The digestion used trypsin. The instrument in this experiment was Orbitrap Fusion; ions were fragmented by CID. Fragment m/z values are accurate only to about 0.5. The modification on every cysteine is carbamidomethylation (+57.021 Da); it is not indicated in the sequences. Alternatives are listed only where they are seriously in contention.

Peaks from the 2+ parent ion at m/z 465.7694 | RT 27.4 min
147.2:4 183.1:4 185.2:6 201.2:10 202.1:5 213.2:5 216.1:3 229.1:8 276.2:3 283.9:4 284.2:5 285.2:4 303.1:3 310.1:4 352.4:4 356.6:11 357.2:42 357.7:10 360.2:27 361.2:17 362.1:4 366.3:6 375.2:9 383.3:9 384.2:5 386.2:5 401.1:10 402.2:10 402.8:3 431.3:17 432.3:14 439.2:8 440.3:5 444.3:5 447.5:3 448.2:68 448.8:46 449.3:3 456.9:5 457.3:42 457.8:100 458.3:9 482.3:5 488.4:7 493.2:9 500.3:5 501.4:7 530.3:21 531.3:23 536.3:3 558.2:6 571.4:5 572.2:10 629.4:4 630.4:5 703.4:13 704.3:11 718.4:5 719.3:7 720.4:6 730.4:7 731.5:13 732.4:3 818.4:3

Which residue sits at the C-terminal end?
Arginine, written R.

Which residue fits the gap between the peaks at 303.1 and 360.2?
Gap of 57.1 observed, consistent with residue mass 57.0 for glycine (G).

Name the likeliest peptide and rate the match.
LSTVVAGQR, probability 99%

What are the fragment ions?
{"b2-H2O": 183.1, "b2": 201.2, "b3-H2O": 284.2, "y2": 303.1, "y3": 360.2, "b4-H2O": 383.3, "b4": 401.1, "y4": 431.3, "b5-H2O": 482.3, "b5": 500.3, "y5": 530.3, "b6": 571.4, "y6": 629.4, "y7": 730.4}

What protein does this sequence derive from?
2Fe-2S ferredoxin-type domain-containing protein (AB1Y20_023564, A0AB34JHF9), residues 80 to 88.

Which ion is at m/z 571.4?
m/z 571.4 corresponds to b6, i.e. the first 6 residues (LSTVVA), charge 1+.

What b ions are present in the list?
b2, b4, b5 and b6.